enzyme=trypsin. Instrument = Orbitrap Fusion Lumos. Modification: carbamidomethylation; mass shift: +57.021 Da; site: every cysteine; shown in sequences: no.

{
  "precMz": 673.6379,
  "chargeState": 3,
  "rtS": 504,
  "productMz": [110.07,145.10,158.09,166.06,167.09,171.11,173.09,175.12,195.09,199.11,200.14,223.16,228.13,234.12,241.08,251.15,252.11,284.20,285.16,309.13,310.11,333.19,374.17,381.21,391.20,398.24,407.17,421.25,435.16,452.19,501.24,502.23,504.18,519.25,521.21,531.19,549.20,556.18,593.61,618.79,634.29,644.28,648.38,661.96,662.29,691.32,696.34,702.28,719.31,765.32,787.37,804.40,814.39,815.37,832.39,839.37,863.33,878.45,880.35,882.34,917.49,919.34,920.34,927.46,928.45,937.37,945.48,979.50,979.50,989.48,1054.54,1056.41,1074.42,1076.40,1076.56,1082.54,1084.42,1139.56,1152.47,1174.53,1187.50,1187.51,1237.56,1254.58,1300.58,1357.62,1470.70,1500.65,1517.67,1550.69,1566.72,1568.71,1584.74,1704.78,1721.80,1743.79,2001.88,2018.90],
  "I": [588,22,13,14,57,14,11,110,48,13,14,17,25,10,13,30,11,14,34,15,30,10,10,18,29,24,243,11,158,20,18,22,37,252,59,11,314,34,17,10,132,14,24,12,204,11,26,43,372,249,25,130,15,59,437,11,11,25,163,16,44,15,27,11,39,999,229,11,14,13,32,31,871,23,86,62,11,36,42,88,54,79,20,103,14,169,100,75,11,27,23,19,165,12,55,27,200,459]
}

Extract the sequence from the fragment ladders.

The precursor m/z of 673.6379 at charge 3+ translates to a neutral mass of 2017.892 Da.

y series from the C-terminal end, starting value H2O + H+ (19.018):
y1 175.12: +156.10 = R
y3 391.20: +216.08 = possibly D + T, or E + S (order not shown)
y4 519.25: +128.05 = Q
y6 765.32: +246.07 = possibly D + M (order not shown)
y7 880.35: +115.03 = D
y8 937.37: +57.02 = G
y9 1074.42: +137.05 = H
y10 1187.51: +113.09 = L/I
y11 1300.58: +113.07 = L/I
y12 1357.62: +57.04 = G
y13 1470.70: +113.08 = L/I
y14 1584.74: +114.04 = N
y15 1721.80: +137.06 = H
From: last y ion; to: whole peptide (MH+); difference: 297.10 = possibly C(+57.02) + H (order not shown)

The b series goes from the N-terminus, and its starting value is a proton (1.007):
b 241.08: +240.07 = an unread stretch
b 435.16: +194.08 = possibly G + H (order not shown)
b 549.20: +114.04 = N
b 662.29: +113.09 = L/I
b 719.31: +57.02 = G
b 832.39: +113.08 = L/I
b 945.48: +113.09 = L/I
b 1082.54: +137.06 = H
b 1139.56: +57.02 = G
b 1254.58: +115.02 = D
b 1500.65: +246.07 = possibly D + M (order not shown)

b 241.08 plus y 1721.80 differs from the neutral mass plus two protons by 57.03 = G

Reading, N- to C-terminus: {240.07}GHNLGLLHGD{246.07}Q{216.08}R (unresolved stretches are given as masses). L stands for leucine or isoleucine, which have the same mass.

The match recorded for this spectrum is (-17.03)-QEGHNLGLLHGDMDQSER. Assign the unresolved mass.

Gap 240.07 -> (-17.03)-QE (240.075)
Gap 246.07 -> MD (246.067)
Gap 216.08 -> SE (216.075)
Its calculated mass is 2017.891 Da, and the precursor gives 2017.892.

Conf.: 99%
Ion assignments: 110.07 is H immonium, 158.09 is y_1-NH3, 167.09 is internal-GH-CO, 171.11 is internal-LG, 175.12 is y_1, 195.09 is internal-GH, 200.14 is internal-NL-CO, 223.16 is internal-LH-CO, 228.13 is internal-NL, 241.08 is b_2, 251.15 is internal-LH, 252.11 is internal-HN, 284.20 is internal-LGL, 285.16 is internal-NLG, 309.13 is y_5-NH3++, 310.11 is internal-HGD, 374.17 is y_3-NH3, 391.20 is y_3, 398.24 is internal-NLGL, 407.17 is a_4, 421.25 is internal-GLLH, 435.16 is b_4, 501.24 is y_4-H2O, 502.23 is y_4-NH3, 519.25 is y_4, 521.21 is a_5, 531.19 is b_5-H2O, 549.20 is b_5, 618.79 is b_12-H2O++, 644.28 is b_6-H2O, 662.29 is b_6, 691.32 is a_7, 702.28 is b_7-NH3, 719.31 is b_7, 765.32 is y_6, 804.40 is a_8, 814.39 is b_8-H2O, 815.37 is b_8-NH3, 832.39 is b_8, 880.35 is y_7, 917.49 is a_9, 920.34 is y_8-NH3, 927.46 is b_9-H2O, 928.45 is b_9-NH3, 937.37 is y_8, 945.48 is b_9, 1054.54 is a_10, 1056.41 is y_9-H2O, 1074.42 is y_9, 1082.54 is b_10, 1139.56 is b_11, 1187.51 is y_10, 1237.56 is b_12-NH3, 1254.58 is b_12, 1300.58 is y_11, 1357.62 is y_12, 1470.70 is y_13, 1500.65 is b_14, 1566.72 is y_14-H2O, 1584.74 is y_14, 1704.78 is y_15-NH3, 1721.80 is y_15, 2018.90 is precursor